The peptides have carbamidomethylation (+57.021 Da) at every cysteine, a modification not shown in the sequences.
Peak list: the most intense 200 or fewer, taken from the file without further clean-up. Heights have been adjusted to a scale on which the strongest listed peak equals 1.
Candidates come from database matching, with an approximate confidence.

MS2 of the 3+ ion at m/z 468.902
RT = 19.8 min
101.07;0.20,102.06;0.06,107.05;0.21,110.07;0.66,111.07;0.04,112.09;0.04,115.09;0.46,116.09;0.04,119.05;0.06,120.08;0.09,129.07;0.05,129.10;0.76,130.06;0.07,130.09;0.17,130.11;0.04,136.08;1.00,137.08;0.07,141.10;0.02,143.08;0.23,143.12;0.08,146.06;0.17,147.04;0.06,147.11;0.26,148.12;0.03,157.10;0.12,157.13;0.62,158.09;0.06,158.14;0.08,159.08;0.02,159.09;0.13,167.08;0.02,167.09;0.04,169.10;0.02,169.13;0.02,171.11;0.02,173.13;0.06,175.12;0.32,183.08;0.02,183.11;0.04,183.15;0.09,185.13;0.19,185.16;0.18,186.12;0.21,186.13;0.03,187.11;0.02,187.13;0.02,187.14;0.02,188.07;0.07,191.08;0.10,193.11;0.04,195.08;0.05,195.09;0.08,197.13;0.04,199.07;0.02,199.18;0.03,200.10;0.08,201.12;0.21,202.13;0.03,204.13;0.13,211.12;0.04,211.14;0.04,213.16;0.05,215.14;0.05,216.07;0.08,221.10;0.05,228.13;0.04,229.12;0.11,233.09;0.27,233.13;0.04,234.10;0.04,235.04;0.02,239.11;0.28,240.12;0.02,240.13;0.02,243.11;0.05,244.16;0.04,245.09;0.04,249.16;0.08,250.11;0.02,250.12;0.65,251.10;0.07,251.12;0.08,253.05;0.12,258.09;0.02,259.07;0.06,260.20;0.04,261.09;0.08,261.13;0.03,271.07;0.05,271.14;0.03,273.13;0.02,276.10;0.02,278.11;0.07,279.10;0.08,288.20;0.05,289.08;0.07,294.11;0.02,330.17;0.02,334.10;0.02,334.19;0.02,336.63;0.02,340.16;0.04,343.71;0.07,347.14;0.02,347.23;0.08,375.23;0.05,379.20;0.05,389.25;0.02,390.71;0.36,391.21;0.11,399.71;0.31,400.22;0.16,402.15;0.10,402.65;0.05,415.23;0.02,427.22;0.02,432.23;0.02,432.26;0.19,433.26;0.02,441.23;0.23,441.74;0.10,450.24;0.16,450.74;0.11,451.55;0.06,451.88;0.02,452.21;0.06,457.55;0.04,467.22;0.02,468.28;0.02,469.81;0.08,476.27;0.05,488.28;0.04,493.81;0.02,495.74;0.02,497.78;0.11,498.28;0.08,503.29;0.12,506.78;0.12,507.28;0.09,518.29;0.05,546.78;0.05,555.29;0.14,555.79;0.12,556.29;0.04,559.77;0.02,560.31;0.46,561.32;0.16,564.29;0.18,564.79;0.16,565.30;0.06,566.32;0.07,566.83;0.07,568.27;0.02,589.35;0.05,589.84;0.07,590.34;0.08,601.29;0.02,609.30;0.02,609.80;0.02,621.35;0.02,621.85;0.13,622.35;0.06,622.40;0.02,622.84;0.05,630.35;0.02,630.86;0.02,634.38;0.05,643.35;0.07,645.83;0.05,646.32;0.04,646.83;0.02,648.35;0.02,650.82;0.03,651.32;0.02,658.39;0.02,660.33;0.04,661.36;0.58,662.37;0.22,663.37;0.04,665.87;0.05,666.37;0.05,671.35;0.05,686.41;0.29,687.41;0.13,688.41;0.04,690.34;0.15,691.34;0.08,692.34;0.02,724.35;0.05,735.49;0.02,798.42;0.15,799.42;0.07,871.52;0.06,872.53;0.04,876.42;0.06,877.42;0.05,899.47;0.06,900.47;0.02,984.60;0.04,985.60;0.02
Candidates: {"NYDLTHTGAGSIR": "99%"}
PTMs: none; Monoisotopic mass: 1403.6793 Da; Matched intensity: 49%; Protein: UDP-N-acetylglucosamine 1-carboxyvinyltransferase (murA, B5Y8H0); Protein positions: 79-91; Organism: Coprothermobacter proteolyticus
Fragment matches:
- internal GA-CO, 101.07
- Imm-H, 110.07
- Imm-H iso1, 111.07
- Imm-R-NH3, 112.09
- internal GA, 129.07
- Imm-Y, 136.08
- Imm-Y iso1, 137.08
- y1-NH3, 158.09
- internal TG, 159.08
- internal SI-CO, 173.13
- y1, 175.12
- internal SI-H2O, 183.11
- internal LT-CO, 187.14
- internal LT-H2O, 197.13
- internal SI, 201.12
- internal SI iso1, 202.13
- internal TH-CO, 211.12
- internal LT, 215.14
- internal TH-H2O, 221.10
- internal DL, 229.12
- internal TH, 239.11
- internal TH iso1, 240.12
- a2, 250.12
- internal YD-CO, 251.10
- a2 iso1, 251.12
- b2-NH3, 261.09
- b2, 278.11
- internal YD, 279.10
- y2, 288.20
- internal DLT, 330.17
- internal THT, 340.16
- y3, 375.23
- y8-H2O^2+, 390.71
- y8-H2O^2+ iso1, 391.21
- y8^2+, 399.71
- y8^2+ iso1, 400.22
- y4-NH3, 415.23
- y4, 432.26
- y4 iso1, 433.26
- y9-H2O^2+, 441.23
- y9-H2O^2+ iso1, 441.74
- y9^2+, 450.24
- y9^2+ iso1, 450.74
- internal DLTH, 467.22
- y10-H2O^2+, 497.78
- y10-H2O^2+ iso1, 498.28
- y5, 503.29
- y10^2+, 506.78
- y10^2+ iso1, 507.28
- y11-H2O^2+, 555.29
- y11-H2O^2+ iso1, 555.79
- y11-H2O^2+ iso2, 556.29
- y6, 560.31
- y6 iso1, 561.32
- y11^2+, 564.29
- y11^2+ iso1, 564.79
- y11^2+ iso2, 565.30
- y7-H2O, 643.35
- y12^2+, 645.83
- y12^2+ iso1, 646.32
- y12^2+ iso2, 646.83
- y7, 661.36
- y7 iso1, 662.37
- y7 iso2, 663.37
- y8, 798.42
- y8 iso1, 799.42
- y9, 899.47
- y9 iso1, 900.47
Probable co-eluting peptide: AAQM[Oxidation]LGKPIESLK, charge 3, m/z 467.93; its peaks: b2 143.08, y1 147.11, y2 260.20, b3 271.14, y3 347.23, y4 476.27, y5 589.35, y6 686.41, y8 871.52, y9 984.60

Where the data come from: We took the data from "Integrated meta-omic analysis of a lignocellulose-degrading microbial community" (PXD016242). Conditions of this sample: organism: SEM1b microbial consortium (Ruminiclostridium thermocellum, Coprothermobacter proteolyticus, Methanothermobacter thermautotrophicus and others); material: cells from culture; medium: spruce cellulose medium; time: 23 h. Enzyme: trypsin. Spectra were acquired by HCD fragmentation; the instrument was Q Exactive.